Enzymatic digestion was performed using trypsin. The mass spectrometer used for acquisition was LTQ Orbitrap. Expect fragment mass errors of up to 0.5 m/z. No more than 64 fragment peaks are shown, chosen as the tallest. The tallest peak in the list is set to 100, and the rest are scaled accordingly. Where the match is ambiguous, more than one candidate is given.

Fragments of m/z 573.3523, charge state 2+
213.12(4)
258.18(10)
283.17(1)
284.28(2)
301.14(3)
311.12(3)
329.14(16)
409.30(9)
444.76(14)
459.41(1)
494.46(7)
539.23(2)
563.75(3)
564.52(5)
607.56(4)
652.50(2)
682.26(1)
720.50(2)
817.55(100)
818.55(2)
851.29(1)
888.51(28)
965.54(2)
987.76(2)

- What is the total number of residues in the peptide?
  The peptide has 11 residues.

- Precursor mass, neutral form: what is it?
  The m/z less the proton mass (1.00728), all multiplied by 2, is 1144.690 Da.

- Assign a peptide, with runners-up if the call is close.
  TGVAPIIDVVR[Label:13C(6)] (0.99)

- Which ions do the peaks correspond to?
  y5 = 607.56 | y6 = 720.50 | y7 = 817.55 | y7++ = 409.30 | y8 = 888.51 | y8++ = 444.76 | b3 = 258.18 | b4 = 329.14 | b6 = 539.23 | b7 = 652.50 | b10 = 965.54 | b4-H2O = 311.12 | a4 = 301.14 | precursor-H2O++ = 564.52 | y7 isotope = 818.55

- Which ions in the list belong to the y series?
  y5, y6, y7 and y8.